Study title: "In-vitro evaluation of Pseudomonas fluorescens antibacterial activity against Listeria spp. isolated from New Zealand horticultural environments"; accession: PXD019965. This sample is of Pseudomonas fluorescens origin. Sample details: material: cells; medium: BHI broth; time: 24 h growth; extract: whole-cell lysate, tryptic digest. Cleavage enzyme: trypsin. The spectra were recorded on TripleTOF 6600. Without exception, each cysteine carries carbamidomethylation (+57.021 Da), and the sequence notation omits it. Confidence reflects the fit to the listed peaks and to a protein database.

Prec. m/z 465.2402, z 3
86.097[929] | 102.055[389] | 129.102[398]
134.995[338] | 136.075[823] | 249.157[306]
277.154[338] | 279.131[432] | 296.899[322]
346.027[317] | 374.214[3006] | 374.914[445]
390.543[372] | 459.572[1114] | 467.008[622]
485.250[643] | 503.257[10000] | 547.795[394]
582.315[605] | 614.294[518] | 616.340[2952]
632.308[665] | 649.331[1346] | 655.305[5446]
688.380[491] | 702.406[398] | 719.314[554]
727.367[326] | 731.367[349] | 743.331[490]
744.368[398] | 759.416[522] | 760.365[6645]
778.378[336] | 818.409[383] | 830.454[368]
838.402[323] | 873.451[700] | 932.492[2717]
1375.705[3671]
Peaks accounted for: y_3 = 374.214 | y_4 = 503.257 | y_5 = 616.340 | y_9^2 = 582.315 | b_6 = 778.378 | y_4-H2O = 485.250 | y_6-NH3 = 727.367 | b_5-H2O = 632.308 | b_6-H2O = 760.365 | b_7-H2O = 873.451 | a_1 = 102.055 | imm(L/I) = 86.097 | imm(Y) = 136.075
Hits:
#1 ETYKQQLEAQR	0.90
Modified residues: none; Molecular formula: C59H96N18O21; Mass error: -0.7 ppm; Explained intensity: 55%; Bond coverage: 4 of 10; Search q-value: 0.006; Taxon: Pseudomonas fluorescens; Precursor neutral mass: 1392.699 Da